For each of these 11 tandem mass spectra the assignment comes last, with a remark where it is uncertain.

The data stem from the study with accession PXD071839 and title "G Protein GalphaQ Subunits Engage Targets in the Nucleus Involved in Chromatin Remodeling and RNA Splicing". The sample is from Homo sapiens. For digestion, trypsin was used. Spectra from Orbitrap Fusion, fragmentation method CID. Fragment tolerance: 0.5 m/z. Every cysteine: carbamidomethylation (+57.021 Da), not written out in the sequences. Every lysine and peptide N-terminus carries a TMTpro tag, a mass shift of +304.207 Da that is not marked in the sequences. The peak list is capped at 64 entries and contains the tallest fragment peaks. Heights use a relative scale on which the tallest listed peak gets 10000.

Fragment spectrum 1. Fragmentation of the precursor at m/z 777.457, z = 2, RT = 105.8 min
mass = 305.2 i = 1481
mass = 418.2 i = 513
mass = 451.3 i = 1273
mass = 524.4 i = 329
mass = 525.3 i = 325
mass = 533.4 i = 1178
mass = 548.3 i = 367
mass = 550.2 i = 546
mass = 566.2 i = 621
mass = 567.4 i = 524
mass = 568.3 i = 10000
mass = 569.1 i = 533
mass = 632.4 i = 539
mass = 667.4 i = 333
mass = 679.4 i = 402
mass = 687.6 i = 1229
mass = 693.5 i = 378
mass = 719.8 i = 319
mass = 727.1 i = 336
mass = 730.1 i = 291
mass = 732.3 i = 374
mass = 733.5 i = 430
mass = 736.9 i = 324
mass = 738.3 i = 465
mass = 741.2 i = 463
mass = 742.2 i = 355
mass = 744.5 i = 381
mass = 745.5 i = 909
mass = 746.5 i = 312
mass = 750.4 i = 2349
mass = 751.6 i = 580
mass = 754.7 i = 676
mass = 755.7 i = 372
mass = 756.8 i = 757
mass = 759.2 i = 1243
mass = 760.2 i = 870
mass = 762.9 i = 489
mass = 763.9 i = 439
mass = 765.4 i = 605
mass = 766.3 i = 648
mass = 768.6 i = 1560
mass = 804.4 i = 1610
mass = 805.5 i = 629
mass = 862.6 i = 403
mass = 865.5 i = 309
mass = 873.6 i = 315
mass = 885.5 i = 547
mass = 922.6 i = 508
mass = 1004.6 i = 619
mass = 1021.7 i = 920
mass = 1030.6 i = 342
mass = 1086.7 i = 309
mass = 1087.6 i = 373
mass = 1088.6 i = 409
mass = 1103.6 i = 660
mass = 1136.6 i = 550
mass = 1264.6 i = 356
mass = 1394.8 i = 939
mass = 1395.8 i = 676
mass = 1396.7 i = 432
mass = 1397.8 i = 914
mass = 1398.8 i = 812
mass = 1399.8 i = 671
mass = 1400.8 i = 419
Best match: LDVGN[Deamidated]AEVK, secure
Calculated mass: 1552.8958 Da
Ions assigned: {"y1": 451.3, "y3": 679.4, "y4": 750.4, "y5": 865.5, "y6": 922.6, "y7": 1021.7, "y8": 1136.6, "y8²⁺": 568.3, "b1": 418.2, "b3": 632.4, "b5": 804.4, "b8": 1103.6, "y4-NH3": 733.5, "b2 or y2-NH3": 533.4, "parent-H2O²⁺": 768.6, "b5 isotope": 805.5}

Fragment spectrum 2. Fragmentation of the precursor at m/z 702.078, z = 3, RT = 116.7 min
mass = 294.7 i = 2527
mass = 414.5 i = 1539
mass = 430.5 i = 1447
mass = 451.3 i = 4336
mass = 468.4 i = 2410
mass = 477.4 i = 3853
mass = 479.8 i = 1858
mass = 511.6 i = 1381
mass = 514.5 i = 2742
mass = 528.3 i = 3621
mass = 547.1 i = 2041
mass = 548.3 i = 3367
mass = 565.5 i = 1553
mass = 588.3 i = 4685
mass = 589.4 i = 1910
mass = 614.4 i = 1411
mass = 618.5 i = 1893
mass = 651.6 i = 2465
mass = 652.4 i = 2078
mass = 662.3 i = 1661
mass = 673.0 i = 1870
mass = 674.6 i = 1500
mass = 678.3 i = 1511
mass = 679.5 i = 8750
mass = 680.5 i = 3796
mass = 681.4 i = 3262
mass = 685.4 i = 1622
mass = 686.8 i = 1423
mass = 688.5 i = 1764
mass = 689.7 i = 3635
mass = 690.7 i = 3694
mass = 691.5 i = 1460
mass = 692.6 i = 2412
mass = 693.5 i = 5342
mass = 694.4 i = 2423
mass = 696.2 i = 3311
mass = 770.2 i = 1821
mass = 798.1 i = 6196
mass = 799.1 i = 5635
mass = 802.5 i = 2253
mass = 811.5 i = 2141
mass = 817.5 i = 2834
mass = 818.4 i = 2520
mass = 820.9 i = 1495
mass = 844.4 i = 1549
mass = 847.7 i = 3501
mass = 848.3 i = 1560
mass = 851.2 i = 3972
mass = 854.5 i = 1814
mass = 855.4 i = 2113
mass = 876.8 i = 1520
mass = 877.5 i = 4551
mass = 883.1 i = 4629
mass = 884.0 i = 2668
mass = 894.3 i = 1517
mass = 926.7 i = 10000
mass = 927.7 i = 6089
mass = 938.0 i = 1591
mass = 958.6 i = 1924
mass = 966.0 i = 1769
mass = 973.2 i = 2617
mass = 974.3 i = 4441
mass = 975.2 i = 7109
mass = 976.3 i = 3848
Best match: VLAVN[Deamidated]GVSLEGATHK, outside chance
Ions assigned: {"y1": 451.3, "y2": 588.3, "y5": 817.5, "y14²⁺": 851.2, "b5": 802.5, "b7": 958.6, "b7²⁺": 479.8, "b11²⁺": 673.0, "y2²⁺ or b3²⁺": 294.7, "parent-H2O³⁺": 696.2, "y2 isotope": 589.4}

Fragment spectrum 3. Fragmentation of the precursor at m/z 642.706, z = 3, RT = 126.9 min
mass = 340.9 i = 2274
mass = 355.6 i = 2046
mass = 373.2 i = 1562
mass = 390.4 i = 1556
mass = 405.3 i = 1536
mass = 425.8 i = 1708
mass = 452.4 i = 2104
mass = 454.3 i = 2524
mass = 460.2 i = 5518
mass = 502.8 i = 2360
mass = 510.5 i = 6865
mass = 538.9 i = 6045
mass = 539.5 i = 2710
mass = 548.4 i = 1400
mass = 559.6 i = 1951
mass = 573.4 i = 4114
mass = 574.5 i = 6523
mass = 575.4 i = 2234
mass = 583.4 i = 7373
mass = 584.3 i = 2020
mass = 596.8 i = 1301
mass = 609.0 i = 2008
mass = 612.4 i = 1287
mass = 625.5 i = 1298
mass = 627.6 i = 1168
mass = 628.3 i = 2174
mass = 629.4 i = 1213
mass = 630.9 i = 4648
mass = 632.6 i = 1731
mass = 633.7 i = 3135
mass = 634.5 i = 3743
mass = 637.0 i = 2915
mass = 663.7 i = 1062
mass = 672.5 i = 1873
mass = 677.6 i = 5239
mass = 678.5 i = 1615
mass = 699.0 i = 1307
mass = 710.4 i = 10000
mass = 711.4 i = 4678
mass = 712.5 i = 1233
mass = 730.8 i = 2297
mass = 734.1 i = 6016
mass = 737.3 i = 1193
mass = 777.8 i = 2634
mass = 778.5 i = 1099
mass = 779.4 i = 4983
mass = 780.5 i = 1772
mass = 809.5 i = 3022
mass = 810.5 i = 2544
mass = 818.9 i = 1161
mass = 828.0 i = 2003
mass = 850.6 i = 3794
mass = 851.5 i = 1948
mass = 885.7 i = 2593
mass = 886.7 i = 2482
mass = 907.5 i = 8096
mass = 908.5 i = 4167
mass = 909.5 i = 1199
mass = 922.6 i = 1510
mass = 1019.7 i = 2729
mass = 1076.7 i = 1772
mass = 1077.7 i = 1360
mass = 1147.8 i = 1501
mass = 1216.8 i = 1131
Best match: FMPVAGPLVHLSTPR, secure
Calculated mass: 1925.0882 Da
Ions assigned: {"y3": 373.2, "y4": 460.2, "y5": 573.4, "y6": 710.4, "y7": 809.5, "y7²⁺": 405.3, "y8": 922.6, "y9": 1019.7, "y9²⁺": 510.5, "y10": 1076.7, "y10²⁺": 538.9, "y11": 1147.8, "y11²⁺": 574.5, "y13²⁺": 672.5, "b1": 452.4, "b2": 583.4, "b4": 779.4, "b5": 850.6, "b6": 907.5, "b7²⁺": 502.8, "b8²⁺": 559.6, "b9": 1216.8, "b9²⁺": 609.0, "b10²⁺": 677.6, "b11²⁺": 734.1, "b12²⁺": 777.8, "b13²⁺": 828.0, "y9³⁺ or b3²⁺": 340.9, "parent-H2O³⁺": 637.0, "b2 isotope": 584.3, "y6 isotope": 711.4, "b4 isotope": 780.5, "b5 isotope": 851.5, "b6 isotope": 908.5, "y10 isotope": 1077.7}

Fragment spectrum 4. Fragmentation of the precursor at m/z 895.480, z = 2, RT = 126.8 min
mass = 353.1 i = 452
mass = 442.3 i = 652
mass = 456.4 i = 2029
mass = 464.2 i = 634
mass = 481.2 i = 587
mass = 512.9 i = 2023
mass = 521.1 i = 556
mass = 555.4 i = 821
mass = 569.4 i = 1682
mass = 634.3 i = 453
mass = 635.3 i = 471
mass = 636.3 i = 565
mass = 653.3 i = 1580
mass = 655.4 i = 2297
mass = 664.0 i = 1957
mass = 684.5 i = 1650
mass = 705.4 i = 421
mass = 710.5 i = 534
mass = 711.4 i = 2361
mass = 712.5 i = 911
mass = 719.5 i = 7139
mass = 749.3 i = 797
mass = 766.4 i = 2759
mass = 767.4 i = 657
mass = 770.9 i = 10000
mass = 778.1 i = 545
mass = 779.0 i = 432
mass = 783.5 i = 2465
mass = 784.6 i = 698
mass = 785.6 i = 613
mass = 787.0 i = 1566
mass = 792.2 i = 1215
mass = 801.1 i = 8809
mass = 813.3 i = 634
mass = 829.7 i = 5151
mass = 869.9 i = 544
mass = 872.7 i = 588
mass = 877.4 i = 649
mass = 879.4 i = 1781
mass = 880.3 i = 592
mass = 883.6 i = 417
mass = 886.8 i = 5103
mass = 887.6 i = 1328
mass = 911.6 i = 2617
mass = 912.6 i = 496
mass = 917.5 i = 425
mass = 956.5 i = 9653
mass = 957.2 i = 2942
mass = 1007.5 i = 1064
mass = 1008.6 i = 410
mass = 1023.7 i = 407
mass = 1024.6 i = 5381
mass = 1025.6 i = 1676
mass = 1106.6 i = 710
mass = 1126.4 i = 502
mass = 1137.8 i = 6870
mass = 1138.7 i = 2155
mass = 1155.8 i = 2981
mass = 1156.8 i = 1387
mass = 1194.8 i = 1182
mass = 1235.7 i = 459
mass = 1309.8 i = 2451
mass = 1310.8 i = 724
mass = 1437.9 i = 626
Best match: HIEVQILGDQYGN, secure
Calculated mass: 1788.9331 Da
Ions assigned: {"y3": 353.1, "y4": 481.2, "y6": 653.3, "y7": 766.4, "y8": 879.4, "y9": 1007.5, "y10": 1106.6, "y11": 1235.7, "b1": 442.3, "b2": 555.4, "b3": 684.5, "b4": 783.5, "b5": 911.6, "b6": 1024.6, "b6²⁺": 512.9, "b7": 1137.8, "b7²⁺": 569.4, "b8": 1194.8, "b9": 1309.8, "b9²⁺": 655.4, "b10": 1437.9, "b10²⁺": 719.5, "b11²⁺": 801.1, "b12²⁺": 829.7, "y4-NH3": 464.2, "y6-H2O": 635.3, "y6-NH3": 636.3, "y7-NH3": 749.3, "a5": 883.6, "parent-H2O²⁺": 886.8, "y7 isotope": 767.4, "b4 isotope": 784.6, "y8 isotope": 880.3, "b5 isotope": 912.6, "y9 isotope": 1008.6, "b6 isotope": 1025.6, "b7 isotope": 1138.7, "b9 isotope": 1310.8}

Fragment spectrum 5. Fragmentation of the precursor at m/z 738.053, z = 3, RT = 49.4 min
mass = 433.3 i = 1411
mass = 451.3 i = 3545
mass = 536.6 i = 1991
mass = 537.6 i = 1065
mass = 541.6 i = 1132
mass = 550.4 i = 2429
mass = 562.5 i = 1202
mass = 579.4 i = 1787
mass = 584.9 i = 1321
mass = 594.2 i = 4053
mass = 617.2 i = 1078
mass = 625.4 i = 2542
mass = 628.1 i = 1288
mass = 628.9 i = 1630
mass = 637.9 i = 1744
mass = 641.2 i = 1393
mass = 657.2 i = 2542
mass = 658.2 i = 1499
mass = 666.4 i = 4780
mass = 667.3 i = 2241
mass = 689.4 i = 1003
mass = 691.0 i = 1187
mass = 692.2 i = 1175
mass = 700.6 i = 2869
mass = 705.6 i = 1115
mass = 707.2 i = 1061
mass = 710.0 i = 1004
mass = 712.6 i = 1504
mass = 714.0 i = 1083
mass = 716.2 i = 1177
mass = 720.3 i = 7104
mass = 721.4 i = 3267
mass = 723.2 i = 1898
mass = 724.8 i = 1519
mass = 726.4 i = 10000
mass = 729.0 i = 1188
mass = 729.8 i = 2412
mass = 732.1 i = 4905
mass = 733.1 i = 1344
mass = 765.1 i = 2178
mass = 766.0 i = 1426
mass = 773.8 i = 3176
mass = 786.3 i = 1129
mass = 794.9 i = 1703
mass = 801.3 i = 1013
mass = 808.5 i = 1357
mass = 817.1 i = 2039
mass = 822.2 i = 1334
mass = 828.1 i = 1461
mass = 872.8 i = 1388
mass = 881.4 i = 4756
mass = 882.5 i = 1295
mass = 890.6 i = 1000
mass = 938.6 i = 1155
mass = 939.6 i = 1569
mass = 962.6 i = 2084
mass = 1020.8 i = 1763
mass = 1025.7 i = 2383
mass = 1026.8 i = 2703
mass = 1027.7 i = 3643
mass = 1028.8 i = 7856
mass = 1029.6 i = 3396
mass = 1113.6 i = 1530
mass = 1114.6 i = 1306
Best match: QHAFSSHSSGSQ[Deamidated]SQK, favoured; else QHAFSSHSSGSQSQK picked at isotope +1, outside chance
Ions assigned (best match): {"y1": 451.3, "y2": 579.4, "y3": 666.4, "y6": 939.6, "y8": 1113.6, "y13²⁺": 822.2, "y14²⁺": 890.6, "b1": 433.3, "b6": 962.6, "b7²⁺": 550.4, "b12²⁺": 773.8, "b14²⁺": 881.4, "b8²⁺ or y14³⁺": 594.2, "parent-H2O³⁺": 732.1, "y3 isotope": 667.3, "y8 isotope": 1114.6}

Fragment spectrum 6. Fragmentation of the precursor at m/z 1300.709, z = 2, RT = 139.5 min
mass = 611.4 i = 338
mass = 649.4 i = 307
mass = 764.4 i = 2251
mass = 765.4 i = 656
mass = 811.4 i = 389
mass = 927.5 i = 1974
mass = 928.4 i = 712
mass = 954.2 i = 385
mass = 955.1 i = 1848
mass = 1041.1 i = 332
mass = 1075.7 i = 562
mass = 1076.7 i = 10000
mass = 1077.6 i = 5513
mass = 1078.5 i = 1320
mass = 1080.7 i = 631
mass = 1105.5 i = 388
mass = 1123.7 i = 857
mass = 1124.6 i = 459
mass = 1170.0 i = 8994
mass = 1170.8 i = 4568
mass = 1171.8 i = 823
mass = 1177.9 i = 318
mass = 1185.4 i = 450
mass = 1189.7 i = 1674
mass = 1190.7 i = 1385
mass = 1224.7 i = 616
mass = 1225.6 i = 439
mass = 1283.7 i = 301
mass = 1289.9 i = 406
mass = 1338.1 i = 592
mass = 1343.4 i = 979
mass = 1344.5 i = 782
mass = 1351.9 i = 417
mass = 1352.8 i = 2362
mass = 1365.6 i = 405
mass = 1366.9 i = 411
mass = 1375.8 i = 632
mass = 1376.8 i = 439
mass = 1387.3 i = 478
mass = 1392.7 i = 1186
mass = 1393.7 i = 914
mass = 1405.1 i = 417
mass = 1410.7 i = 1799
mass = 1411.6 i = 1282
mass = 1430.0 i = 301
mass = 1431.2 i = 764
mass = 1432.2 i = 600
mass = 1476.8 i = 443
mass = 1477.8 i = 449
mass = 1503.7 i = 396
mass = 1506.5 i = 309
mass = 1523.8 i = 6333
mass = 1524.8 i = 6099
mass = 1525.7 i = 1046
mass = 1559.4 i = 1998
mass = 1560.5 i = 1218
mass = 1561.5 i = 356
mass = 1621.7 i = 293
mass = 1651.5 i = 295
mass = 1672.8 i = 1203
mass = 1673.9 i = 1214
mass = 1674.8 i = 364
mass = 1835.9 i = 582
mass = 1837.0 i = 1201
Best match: ACLDYPVTSVLPPASLCK picked at isotope +1, secure
Calculated mass: 2598.4047 Da
Ions assigned: {"y2": 611.4, "y4": 811.4, "y7": 1076.7, "y8": 1189.7, "y10": 1375.8, "y11": 1476.8, "y13": 1672.8, "y14": 1835.9, "b3": 649.4, "b4": 764.4, "b5": 927.5, "b7": 1123.7, "b8": 1224.7, "b10": 1410.7, "b11": 1523.8, "b7-H2O": 1105.5, "b10-H2O": 1392.7, "a9": 1283.7, "b4 isotope": 765.4, "b5 isotope": 928.4, "y7 isotope": 1077.6, "b7 isotope": 1124.6, "y8 isotope": 1190.7, "b8 isotope": 1225.6, "y10 isotope": 1376.8, "b10-H2O isotope": 1393.7, "b10 isotope": 1411.6, "y11 isotope": 1477.8, "b11 isotope": 1524.8, "y13 isotope": 1673.9}

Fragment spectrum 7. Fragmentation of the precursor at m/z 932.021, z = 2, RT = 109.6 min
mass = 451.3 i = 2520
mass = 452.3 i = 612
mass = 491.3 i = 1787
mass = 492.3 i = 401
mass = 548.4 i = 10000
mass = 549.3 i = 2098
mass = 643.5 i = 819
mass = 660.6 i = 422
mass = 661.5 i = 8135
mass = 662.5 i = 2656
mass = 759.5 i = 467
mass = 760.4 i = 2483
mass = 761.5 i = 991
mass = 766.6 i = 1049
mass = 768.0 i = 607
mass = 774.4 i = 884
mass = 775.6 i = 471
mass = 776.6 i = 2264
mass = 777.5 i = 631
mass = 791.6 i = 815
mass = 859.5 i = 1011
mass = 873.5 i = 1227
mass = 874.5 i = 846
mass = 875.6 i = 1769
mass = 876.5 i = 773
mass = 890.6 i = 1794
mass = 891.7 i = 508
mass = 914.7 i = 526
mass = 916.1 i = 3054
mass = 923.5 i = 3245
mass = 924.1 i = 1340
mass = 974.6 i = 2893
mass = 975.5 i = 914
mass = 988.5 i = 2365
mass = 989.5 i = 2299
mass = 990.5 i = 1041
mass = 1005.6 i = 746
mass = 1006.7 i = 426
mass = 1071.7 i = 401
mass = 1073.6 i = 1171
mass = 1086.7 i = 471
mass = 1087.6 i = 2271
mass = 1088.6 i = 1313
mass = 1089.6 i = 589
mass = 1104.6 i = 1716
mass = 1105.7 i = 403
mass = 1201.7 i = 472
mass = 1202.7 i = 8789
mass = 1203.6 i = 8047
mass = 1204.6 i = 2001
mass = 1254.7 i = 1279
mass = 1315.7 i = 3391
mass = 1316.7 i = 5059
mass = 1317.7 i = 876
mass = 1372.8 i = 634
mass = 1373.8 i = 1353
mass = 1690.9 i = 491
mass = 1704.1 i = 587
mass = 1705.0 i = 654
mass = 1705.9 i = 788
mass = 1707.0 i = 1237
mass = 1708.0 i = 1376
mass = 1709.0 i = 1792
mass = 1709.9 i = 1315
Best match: GEGPEVDVN[Deamidated]LPK, secure
Calculated mass: 1862.0282 Da
Ions assigned: {"y1": 451.3, "y2": 548.4, "y3": 661.5, "y4": 776.6, "y5": 875.6, "y10": 1372.8, "b2": 491.3, "b5": 774.4, "b6": 873.5, "b7": 988.5, "b8": 1087.6, "b9": 1202.7, "y3-H2O": 643.5, "y4-NH3": 759.5, "y7-H2O": 1071.7, "y8-NH3": 1201.7, "b10 or y9": 1315.7, "parent-H2O²⁺": 923.5, "y1 isotope": 452.3, "b2 isotope": 492.3, "y2 isotope": 549.3, "y3 isotope": 662.5, "b5 isotope": 775.6, "y4 isotope": 777.5, "b6 isotope": 874.5, "y5 isotope": 876.5, "b8 isotope": 1088.6, "b9 isotope": 1203.6}

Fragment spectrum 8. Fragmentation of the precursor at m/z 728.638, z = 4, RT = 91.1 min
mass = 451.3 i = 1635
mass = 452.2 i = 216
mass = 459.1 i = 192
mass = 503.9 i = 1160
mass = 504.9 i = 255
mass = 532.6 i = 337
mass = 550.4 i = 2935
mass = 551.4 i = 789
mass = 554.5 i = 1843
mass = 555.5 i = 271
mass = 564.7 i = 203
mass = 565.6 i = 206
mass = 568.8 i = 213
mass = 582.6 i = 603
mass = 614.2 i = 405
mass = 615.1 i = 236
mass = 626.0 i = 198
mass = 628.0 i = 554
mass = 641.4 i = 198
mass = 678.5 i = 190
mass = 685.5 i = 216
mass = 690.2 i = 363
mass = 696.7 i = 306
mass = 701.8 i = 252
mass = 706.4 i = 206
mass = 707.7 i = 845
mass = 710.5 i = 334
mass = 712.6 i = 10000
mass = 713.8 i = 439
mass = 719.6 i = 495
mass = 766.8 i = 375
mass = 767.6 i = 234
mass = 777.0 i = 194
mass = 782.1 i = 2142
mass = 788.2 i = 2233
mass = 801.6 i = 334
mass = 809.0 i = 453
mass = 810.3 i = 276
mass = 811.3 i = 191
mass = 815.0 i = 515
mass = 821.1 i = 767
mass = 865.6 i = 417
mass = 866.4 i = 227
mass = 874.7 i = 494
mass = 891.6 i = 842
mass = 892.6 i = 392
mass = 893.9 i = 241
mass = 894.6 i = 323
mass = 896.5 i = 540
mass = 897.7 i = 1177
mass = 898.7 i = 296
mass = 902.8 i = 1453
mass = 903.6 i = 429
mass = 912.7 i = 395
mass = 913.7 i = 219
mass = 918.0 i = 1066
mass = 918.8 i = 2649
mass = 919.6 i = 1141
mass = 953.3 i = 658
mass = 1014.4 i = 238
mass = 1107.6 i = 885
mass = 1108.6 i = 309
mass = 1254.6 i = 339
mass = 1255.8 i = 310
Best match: EAQSSQATPVQTSQPDSSN[Deamidated]IVK, uncertain; else EAQSSQATPVQTSQPDSSNIVK picked at isotope +1, outside chance; else EAQSSQATPVQTSQ[Deamidated]PDSSNIVK, outside chance
Ions assigned (best match): {"y1": 451.3, "y2": 550.4, "y14²⁺": 902.8, "b7²⁺": 503.9, "b8": 1107.6, "b8²⁺": 554.5, "y1 isotope": 452.2, "y2 isotope": 551.4, "b8 isotope": 1108.6}

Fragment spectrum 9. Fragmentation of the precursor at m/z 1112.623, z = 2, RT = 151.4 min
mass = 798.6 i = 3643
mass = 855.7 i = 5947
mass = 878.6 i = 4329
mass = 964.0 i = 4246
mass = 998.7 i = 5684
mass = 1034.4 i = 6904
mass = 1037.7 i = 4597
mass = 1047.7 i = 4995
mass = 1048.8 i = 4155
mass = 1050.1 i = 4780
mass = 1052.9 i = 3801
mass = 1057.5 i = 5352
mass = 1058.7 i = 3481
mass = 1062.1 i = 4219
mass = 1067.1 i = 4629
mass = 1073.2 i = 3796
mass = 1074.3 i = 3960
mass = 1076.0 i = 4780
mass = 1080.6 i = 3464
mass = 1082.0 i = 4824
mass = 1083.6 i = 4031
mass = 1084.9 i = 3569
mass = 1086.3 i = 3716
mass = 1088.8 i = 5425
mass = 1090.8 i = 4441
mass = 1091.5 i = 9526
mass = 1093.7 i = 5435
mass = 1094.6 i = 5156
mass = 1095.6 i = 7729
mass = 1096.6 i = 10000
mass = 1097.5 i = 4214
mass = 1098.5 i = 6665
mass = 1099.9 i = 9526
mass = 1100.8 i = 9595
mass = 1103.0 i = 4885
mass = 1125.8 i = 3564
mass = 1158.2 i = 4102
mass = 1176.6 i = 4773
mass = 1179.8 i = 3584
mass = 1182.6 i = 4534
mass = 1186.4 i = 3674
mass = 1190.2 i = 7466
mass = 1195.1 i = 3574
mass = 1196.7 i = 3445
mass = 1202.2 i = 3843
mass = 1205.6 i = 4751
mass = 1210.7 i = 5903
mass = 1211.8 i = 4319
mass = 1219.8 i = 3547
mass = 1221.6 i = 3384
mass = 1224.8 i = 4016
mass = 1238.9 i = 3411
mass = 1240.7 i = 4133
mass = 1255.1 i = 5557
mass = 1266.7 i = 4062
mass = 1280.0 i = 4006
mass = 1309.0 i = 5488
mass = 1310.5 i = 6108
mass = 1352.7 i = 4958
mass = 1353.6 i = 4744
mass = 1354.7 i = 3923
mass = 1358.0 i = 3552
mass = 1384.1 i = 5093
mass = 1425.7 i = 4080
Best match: unassigned

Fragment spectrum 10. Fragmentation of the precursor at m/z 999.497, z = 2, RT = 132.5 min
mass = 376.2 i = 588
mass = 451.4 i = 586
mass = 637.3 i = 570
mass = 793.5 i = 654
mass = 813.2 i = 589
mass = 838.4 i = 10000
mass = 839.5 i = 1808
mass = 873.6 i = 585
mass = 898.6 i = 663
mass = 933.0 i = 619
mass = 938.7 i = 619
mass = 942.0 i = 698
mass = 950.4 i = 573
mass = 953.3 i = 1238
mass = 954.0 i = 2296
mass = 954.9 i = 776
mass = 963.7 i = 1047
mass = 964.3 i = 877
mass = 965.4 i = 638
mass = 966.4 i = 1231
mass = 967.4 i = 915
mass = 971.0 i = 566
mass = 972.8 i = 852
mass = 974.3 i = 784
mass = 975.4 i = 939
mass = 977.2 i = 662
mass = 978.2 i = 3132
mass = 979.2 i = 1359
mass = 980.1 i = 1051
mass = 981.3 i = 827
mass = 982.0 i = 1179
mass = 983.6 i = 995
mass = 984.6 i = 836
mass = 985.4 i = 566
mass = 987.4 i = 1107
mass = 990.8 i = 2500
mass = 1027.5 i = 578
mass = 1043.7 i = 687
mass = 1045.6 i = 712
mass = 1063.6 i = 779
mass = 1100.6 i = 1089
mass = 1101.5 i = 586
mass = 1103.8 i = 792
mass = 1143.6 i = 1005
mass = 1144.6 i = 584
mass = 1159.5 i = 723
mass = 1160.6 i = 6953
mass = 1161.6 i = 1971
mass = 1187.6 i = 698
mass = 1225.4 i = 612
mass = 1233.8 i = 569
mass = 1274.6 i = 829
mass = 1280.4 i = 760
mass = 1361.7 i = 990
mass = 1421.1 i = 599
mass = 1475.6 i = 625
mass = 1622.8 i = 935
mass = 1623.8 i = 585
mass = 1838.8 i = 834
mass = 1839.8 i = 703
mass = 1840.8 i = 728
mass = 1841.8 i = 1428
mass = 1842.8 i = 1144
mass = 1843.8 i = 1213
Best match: AFNSSSFN[Deamidated]SNTFLTR, probable; else AFNSSSFNSN[Deamidated]TFLTR, outside chance
Calculated mass: 1996.9815 Da
Ions assigned (best match): {"y7": 838.4, "y9": 1100.6, "y10": 1187.6, "y11": 1274.6, "y13": 1475.6, "y14": 1622.8, "b1": 376.2, "b6": 898.6, "b7": 1045.6, "b8": 1160.6, "b5-H2O": 793.5, "b7-H2O": 1027.5, "b8-NH3": 1143.6, "y12 or b10": 1361.7, "parent-H2O²⁺": 990.8, "y7 isotope": 839.5, "y9 isotope": 1101.5, "b8-NH3 isotope": 1144.6, "b8 isotope": 1161.6, "y14 isotope": 1623.8}

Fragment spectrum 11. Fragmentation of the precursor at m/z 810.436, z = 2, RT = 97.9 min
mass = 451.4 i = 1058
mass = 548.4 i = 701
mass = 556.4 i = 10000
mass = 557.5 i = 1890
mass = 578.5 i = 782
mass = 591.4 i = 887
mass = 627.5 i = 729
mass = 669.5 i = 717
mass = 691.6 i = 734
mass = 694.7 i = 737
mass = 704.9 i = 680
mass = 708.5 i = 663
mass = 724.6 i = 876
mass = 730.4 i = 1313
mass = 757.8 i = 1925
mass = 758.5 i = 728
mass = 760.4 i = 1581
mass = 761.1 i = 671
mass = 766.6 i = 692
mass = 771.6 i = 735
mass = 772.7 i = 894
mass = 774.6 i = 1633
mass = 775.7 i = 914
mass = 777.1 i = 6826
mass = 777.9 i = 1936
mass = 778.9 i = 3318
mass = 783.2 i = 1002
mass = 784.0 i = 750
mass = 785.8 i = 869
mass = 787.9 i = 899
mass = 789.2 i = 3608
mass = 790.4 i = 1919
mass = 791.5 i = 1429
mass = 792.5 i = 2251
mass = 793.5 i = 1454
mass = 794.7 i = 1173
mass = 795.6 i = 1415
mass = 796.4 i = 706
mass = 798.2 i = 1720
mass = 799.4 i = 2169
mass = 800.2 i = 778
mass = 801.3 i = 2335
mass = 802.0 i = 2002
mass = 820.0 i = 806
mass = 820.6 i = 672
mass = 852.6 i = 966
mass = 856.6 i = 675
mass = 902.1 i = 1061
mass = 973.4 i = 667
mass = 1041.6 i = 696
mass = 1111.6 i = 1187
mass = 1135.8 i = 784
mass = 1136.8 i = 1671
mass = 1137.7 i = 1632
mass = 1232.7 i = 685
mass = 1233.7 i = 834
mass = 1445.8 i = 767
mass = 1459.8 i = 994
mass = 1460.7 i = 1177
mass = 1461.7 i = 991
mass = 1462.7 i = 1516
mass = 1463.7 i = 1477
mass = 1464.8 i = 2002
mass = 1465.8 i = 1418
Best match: unidentified